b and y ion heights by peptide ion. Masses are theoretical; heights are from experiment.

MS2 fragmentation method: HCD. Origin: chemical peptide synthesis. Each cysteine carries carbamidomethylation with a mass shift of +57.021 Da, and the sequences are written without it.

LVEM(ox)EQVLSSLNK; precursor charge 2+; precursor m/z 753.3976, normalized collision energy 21
147.113 9 y1
213.160 36 b2
261.156 25 y2
342.202 16 b3
374.240 11 y3
444.761 1 y8^2
461.272 32 y4
489.238 12 b4
509.282 1 y9^2
548.304 69 y5
582.800 7 y10^2
618.280 13 b5
647.321 100 y11^2
661.388 50 y6
696.856 14 y12^2
746.339 17 b6
760.456 25 y7
845.407 24 b7
888.515 17 y8
958.491 23 b8
1017.557 16 y9
1045.523 9 b9
1132.555 2 b10
1164.593 16 y10
1245.640 2 b11
1293.635 28 y11
1359.682 4 b12
1392.704 1 y12

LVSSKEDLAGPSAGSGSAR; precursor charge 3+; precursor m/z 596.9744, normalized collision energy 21
175.119 1 y1
213.160 29 b2
300.192 1 b3
333.188 1 y3
390.210 5 y4
395.196 57 y9^2
423.707 34 y10^2
436.740 2 b8^2
459.225 5 y11^2
472.258 3 b9^2
477.242 8 y5
500.769 5 b10^2
534.263 46 y6
549.295 1 b11^2
592.812 12 b12^2
605.300 21 y7
628.330 7 b13^2
656.841 2 b14^2
692.332 8 y8
701.850 2 y15^2
745.366 6 y16^2
759.388 2 b7
788.882 100 y17^2
789.385 77 y9
838.416 5 y18^2
846.406 8 y10
872.472 5 b8
943.509 17 b9
1000.531 20 b10

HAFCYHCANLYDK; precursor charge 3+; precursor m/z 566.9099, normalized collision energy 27
147.113 41 y1
209.103 67 b2
258.605 1 b4^2
262.140 45 y2
356.172 8 b3
408.666 46 b6^2
425.203 19 y3
442.203 5 y7^2
488.681 31 b7^2
510.732 20 y8^2
516.202 13 b4
524.200 16 b8^2
538.287 7 y4
581.221 100 b9^2
592.264 6 y9^2
637.763 86 b10^2
652.330 10 y5
672.279 14 y10^2
679.266 27 b5
719.295 17 b11^2
723.367 29 y6
745.813 91 y11^2
776.808 63 b12^2
781.332 96 y12^2
816.325 9 b6
883.398 55 y7
976.355 2 b7
1020.457 9 y8
1047.392 2 b8
1183.520 4 y9
1274.519 2 b10

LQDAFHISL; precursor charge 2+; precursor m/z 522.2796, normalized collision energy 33
110.071 65 imm. H
132.102 26 y1
219.134 59 y2
242.150 100 b2
332.218 6 y3
344.195 2 y6^2
356.674 24 b6^2
357.177 38 b3
413.216 3 b7^2
428.214 6 b4
456.732 37 b8^2
465.738 7 y8^2
469.277 68 y4
575.282 7 b5
616.345 18 y5
687.382 19 y6
712.341 46 b6
802.409 80 y7
825.425 6 b7
912.457 11 b8
930.468 16 y8

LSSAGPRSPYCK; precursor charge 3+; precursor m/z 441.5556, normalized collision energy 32
147.113 34 y1
201.123 21 b2
307.143 51 y2
359.193 3 b4
454.226 7 y7^2
470.207 3 y3
482.737 24 y8^2
518.256 22 y9^2
561.772 65 y10^2
567.260 6 y4
605.288 100 y11^2
654.292 5 y5
810.393 1 y6
907.445 6 y7
964.467 11 y8

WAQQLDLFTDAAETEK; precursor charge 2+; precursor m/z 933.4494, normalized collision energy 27
147.113 6 y1
258.124 20 b2
276.155 6 y2
377.203 22 y3
386.182 39 b3
506.235 19 y9^2
506.246 19 y4
514.241 28 b4
577.283 17 y5
627.325 28 b5
648.320 23 y6
740.862 3 y13^2
742.352 14 b6
763.347 23 y7
804.891 18 y14^2
840.410 4 y15^2
855.436 11 b7
864.395 59 y8
1002.504 8 b8
1011.463 84 y9
1103.552 3 b9
1124.547 43 y10
1218.579 2 b10
1239.574 100 y11
1289.616 2 b11
1352.658 62 y12
1360.653 1 b12
1480.717 36 y13
1489.696 1 b13
1590.743 1 b14
1608.775 6 y14
1679.812 7 y15

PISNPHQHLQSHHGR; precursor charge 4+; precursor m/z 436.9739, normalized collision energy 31
175.119 13 y1
185.103 19 y3^2
211.144 21 b2
232.140 24 y2
253.633 10 y4^2
297.149 7 y5^2
298.176 6 b3
323.669 5 b6^2
324.502 3 y8^3
361.178 10 y6^2
369.199 41 y3
387.698 4 b7^2
412.219 10 b4
412.875 26 y10^3
417.720 18 y7^2
445.226 100 y11^3
456.228 9 b8^2
483.240 14 y12^3
486.250 36 y8^2
506.258 23 y4
509.272 8 b5
512.251 67 y13^3
512.770 7 b9^2
549.945 41 y14^3
550.279 50 y9^2
593.290 68 y5
618.808 33 y10^2
620.315 5 b11^2
646.331 6 b6
667.335 79 y11^2
721.349 22 y6
724.356 6 y12^2
767.872 28 y13^2
834.433 13 y7
971.492 10 y8
1099.550 5 y9

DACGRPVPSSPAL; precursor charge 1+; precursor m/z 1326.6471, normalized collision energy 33
300.192 23 y3
347.102 8 b3
387.224 8 y4
404.123 3 b4
474.256 2 y5
560.225 55 b5
571.309 66 y6
756.346 8 b7
767.430 19 y8
923.531 3 y9
940.431 7 b9
980.552 7 y10
1027.463 11 b10
1140.583 5 y11
1195.552 6 b12
1211.620 100 y12

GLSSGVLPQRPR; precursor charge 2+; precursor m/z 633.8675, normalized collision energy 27
171.113 22 b2
175.119 59 y1
272.172 56 y2
402.198 21 b5
501.267 49 b6
505.299 24 y9^2
614.351 36 b7
653.384 100 y5
766.468 33 y6
995.563 41 b10

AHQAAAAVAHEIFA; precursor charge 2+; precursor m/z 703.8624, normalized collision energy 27
209.103 83 b2
237.123 19 y2
337.162 39 b3
408.199 17 b4
464.741 19 b10^2
464.748 19 y9^2
479.236 16 b5
529.262 100 b11^2
585.804 95 b12^2
616.309 11 y5
621.310 15 b7
659.339 45 b13^2
668.344 23 y13^2
687.346 11 y6
720.379 16 b8
791.416 15 b9
857.452 9 y8
928.489 6 y9
999.526 15 y10
1070.563 19 y11
1170.601 7 b12
1198.621 18 y12

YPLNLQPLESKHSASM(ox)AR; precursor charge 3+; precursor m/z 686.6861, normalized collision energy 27
175.119 19 y1
261.123 29 b2
374.207 13 b3
388.179 41 y7^2
488.250 11 b4
495.743 5 y9^2
551.261 15 y5
601.334 8 b5
638.293 52 y6
665.333 100 y12^2
710.883 5 b12^2
729.362 18 y13^2
754.399 4 b13^2
775.352 32 y7
785.904 21 y14^2
833.433 5 b15^2
842.925 56 y15^2
899.467 42 y16^2
903.447 7 y8
947.994 6 y17^2
990.479 6 y9
1283.699 4 b11
1329.658 11 y12

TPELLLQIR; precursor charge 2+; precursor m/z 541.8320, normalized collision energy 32
175.119 58 y1
199.108 56 b2
328.150 57 b3
416.262 35 y3
441.234 23 b4
491.308 71 y8^2
529.346 76 y4
642.430 100 y5
755.514 72 y6
884.556 58 y7